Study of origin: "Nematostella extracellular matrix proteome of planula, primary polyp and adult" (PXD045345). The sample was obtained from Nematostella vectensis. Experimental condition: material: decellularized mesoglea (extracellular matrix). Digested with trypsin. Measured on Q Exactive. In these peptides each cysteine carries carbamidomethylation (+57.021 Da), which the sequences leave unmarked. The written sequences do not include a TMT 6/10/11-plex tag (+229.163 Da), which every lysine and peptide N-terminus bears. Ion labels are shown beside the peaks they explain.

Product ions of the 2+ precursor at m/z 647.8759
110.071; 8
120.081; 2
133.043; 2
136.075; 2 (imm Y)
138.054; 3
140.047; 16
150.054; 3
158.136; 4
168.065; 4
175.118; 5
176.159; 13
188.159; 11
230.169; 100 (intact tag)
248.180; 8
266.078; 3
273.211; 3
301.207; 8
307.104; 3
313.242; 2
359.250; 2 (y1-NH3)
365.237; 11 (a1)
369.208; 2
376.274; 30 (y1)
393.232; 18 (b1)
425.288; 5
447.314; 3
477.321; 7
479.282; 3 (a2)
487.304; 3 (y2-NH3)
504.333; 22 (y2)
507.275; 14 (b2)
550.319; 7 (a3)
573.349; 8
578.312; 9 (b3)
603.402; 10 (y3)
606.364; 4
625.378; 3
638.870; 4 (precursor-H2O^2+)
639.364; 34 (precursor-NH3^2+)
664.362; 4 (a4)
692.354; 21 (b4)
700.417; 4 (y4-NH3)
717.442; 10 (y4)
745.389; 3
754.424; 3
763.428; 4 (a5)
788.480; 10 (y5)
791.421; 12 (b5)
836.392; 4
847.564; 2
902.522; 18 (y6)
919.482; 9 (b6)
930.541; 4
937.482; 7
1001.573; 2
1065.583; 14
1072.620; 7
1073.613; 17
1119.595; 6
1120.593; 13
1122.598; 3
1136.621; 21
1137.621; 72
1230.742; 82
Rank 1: YNANVQK
Certainty: 0.90
Calculated monoisotopic mass: 1293.7447 Da; Error: -5.7 ppm; Bonds covered: 6 of 6; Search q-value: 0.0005; From protein: Alpha-(1,6)-fucosyltransferase (NEMVEDRAFT_v1g164114, A7RY92); Residues: 319-325; Taxon: Nematostella vectensis; Order not shown by the fragments: none